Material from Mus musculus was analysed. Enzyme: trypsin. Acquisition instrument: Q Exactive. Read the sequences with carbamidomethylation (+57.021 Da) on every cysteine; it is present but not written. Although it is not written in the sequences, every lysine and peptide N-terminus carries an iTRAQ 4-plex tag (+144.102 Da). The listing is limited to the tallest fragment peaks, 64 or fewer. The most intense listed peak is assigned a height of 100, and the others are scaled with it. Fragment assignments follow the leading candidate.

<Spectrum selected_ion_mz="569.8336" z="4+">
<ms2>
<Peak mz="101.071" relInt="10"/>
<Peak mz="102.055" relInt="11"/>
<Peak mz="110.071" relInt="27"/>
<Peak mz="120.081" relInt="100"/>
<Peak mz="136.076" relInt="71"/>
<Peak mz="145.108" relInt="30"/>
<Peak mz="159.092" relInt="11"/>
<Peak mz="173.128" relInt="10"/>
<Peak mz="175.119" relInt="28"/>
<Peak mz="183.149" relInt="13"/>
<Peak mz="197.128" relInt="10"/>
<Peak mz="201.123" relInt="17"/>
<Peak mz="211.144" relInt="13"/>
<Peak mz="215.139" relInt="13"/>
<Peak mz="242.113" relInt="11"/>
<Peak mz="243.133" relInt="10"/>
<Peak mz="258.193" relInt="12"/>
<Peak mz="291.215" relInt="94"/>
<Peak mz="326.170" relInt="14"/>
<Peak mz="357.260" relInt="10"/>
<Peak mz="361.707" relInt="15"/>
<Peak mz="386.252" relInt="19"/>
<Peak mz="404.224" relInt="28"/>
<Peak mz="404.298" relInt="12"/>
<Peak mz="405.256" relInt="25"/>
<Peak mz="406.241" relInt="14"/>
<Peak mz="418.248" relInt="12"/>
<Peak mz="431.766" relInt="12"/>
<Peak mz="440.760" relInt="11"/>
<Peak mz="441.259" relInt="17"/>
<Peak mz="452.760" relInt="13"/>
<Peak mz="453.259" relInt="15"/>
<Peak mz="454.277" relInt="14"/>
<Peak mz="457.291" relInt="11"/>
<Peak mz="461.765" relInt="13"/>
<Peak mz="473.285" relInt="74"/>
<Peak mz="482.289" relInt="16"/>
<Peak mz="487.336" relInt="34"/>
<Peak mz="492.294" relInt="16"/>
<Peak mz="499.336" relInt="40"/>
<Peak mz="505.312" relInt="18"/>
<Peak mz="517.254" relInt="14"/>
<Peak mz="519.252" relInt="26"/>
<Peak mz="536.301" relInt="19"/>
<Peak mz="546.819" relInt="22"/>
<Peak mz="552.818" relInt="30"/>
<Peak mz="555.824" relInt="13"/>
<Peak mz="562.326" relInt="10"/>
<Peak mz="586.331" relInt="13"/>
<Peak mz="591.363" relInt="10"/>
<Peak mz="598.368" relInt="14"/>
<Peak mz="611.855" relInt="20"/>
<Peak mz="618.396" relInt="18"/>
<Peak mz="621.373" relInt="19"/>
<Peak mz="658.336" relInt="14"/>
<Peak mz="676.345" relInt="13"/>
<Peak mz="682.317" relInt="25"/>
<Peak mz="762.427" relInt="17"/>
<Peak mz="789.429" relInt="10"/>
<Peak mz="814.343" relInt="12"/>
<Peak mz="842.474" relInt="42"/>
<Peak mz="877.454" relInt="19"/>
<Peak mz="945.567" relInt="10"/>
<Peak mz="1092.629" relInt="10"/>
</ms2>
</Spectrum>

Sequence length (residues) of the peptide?
Residue count: 17.

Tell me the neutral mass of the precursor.
In daltons, 2275.305, from (m/z − 1.00728) × 4.

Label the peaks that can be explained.
y1 at 291.22, y3 at 487.34, y6++ at 440.76, y9++ at 611.86, b1 at 258.19, b2 at 386.25, b3 at 499.34, b6 at 842.47, y4-NH3 at 598.37, y8-NH3++ at 552.82, Q immonium at 101.07, H immonium at 110.07, intact tag at 145.11

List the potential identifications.
LQLLDDVLTQLHQQPVK
Estimated confidence: 0.99